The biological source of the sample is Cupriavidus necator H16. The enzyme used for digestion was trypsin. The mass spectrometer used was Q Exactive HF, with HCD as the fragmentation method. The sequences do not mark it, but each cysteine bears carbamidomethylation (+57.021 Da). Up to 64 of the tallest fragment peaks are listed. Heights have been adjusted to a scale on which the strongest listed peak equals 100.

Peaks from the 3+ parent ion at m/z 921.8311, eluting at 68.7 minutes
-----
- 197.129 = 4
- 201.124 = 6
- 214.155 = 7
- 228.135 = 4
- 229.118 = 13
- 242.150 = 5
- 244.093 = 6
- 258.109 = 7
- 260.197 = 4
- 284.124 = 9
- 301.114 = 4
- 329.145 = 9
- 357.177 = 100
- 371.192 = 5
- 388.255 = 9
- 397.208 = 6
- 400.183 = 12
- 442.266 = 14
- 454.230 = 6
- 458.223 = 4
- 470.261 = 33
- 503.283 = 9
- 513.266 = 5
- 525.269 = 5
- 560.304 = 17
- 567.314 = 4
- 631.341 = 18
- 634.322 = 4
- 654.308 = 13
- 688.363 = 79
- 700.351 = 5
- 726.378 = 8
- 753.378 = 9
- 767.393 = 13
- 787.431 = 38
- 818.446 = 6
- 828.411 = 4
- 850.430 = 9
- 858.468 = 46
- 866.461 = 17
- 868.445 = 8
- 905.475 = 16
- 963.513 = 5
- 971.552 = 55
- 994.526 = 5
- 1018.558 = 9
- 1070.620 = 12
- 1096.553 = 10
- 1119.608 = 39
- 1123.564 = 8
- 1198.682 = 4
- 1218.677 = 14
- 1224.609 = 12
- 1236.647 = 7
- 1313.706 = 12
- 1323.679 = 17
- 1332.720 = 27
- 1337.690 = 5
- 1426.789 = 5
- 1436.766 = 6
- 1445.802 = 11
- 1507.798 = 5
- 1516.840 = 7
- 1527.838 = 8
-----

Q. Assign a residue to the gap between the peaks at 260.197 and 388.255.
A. The match is glutamine (Q): gap 128.058, residue mass 128.059.

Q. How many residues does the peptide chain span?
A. Peptide length = 27 residues.

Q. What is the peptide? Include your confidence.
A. VEQIPADIGAEITLDQVLAVGAGDQIK
Certainty: 99%
Alternatives: n/a

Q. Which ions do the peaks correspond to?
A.
a(2): 201.124
internal QI-CO: 214.155
internal QV: 228.135
b(2): 229.118
internal QI: 242.150
internal DQ: 244.093
internal EQ: 258.109
y(2): 260.197
internal PAD: 284.124
internal GDQ: 301.114
b(3): 357.177
internal EQI: 371.192
y(3): 388.255
internal IPAD: 397.208
a(4): 442.266
internal PADIG: 454.230
internal TLDQ: 458.223
b(4): 470.261
y(4): 503.283
internal PADIGA: 525.269
y(5): 560.304
b(5): 567.314
y(6): 631.341
y(7): 688.363
b(7): 753.378
y(8): 787.431
y(9): 858.468
b(8): 866.461
b(9)-H2O: 905.475
y(10): 971.552
b(10): 994.526
y(11): 1070.620
b(11): 1123.564
y(12): 1198.682
b(12): 1236.647
y(13): 1313.706
y(26)++: 1332.720
b(13): 1337.690
y(14): 1426.789
y(15): 1527.838

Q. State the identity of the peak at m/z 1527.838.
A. m/z 1527.838, ion y(15), the last 15 residues (TLDQVLAVGAGDQIK), charge 1+.

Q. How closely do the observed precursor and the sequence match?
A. Since the calculated m/z is 921.8307, the error works out to +0.5 ppm.

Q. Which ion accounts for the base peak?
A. At m/z 357.177: b(3), corresponding to the first 3 residues (VEQ), charge 1+.